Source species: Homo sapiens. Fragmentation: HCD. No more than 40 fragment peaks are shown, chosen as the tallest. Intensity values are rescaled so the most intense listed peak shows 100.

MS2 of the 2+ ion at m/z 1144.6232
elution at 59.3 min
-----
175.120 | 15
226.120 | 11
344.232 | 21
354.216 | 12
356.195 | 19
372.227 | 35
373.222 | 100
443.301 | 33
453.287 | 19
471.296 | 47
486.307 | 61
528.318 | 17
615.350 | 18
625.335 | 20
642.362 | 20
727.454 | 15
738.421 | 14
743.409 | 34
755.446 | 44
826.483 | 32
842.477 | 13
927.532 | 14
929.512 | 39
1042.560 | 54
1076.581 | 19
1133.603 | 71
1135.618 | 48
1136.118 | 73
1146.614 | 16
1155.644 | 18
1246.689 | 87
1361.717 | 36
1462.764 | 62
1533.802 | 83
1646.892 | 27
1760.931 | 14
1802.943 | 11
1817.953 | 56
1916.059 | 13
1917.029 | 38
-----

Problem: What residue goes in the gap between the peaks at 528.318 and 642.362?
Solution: For a gap of 114.044, the match is asparagine (N), with residue mass 114.043.

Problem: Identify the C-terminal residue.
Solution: Arginine (R).

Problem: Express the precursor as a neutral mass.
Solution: 2287.232 Da, where the mass equals 2 times (m/z − 1.00728).

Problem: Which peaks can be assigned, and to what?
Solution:
- y1, 175.120
- a4, 344.232
- b4-H2O, 354.216
- y3-NH3, 356.195
- b4, 372.227
- y3, 373.222
- a5, 443.301
- b5-H2O, 453.287
- b5, 471.296
- y4, 486.307
- b6, 528.318
- y5, 615.350
- b7-NH3, 625.335
- b7, 642.362
- a8, 727.454
- b8-NH3, 738.421
- y6, 743.409
- b8, 755.446
- b9, 826.483
- y7, 842.477
- b10, 927.532
- y8, 929.512
- b11, 1042.560
- y9, 1076.581
- y10, 1133.603
- precursor-H2O++, 1135.618
- precursor-NH3++, 1136.118
- b12, 1155.644
- y11, 1246.689
- y12, 1361.717
- y13, 1462.764
- y14, 1533.802
- y15, 1646.892
- y16, 1760.931
- b18, 1802.943
- y17, 1817.953
- y18, 1917.029

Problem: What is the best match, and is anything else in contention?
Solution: KGSVVGNLATDLGFSVQELPTR
Assignment confidence: 99%
Other candidates: none found

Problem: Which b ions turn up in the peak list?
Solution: b4, b5, b6, b7, b8, b9, b10, b11, b12 and b18.

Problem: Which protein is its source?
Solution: Protocadherin gamma-B4 (PCDHGB4, Q9UN71), residues 43 to 64; it is shared, with other genes numbering 1.